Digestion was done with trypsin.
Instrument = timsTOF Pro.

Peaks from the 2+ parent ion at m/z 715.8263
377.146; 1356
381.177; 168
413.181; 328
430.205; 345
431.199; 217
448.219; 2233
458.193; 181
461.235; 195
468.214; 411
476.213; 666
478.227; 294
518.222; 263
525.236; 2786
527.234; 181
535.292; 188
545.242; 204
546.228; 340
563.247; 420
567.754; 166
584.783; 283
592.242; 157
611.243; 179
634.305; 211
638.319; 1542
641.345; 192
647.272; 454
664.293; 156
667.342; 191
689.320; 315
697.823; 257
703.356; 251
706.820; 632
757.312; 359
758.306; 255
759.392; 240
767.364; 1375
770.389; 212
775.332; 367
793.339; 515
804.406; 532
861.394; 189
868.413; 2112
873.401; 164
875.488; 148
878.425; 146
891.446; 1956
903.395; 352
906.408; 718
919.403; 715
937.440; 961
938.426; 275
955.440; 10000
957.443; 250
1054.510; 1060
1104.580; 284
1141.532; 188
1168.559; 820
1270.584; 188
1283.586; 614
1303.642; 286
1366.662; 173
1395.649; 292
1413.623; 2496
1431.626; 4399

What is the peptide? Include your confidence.
FDNVSTEIGSSM[Oxidation]K, probability 0.99

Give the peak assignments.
[(377.146, "b3"), (381.177, "y3"), (448.219, "a4"), (461.235, "y5-CH4SO"), (468.214, "y4"), (476.213, "b4"), (478.227, "y9++"), (525.236, "y5"), (545.242, "b5-H2O"), (546.228, "b5-NH3"), (563.247, "b5"), (584.783, "y11++"), (638.319, "y6"), (647.272, "b6-NH3"), (664.293, "b6"), (706.820, "p-H2O++"), (767.364, "y7"), (775.332, "b7-H2O"), (793.339, "b7"), (868.413, "y8"), (878.425, "a8"), (891.446, "y9-CH4SO"), (906.408, "b8"), (937.440, "y9-H2O"), (938.426, "y9-NH3"), (955.440, "y9"), (1054.510, "y10"), (1168.559, "y11"), (1283.586, "y12")]

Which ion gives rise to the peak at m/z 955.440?
Ion: y9. m/z: 955.440. Corresponds to the last 9 residues (STEIGSSMK), charge 1+.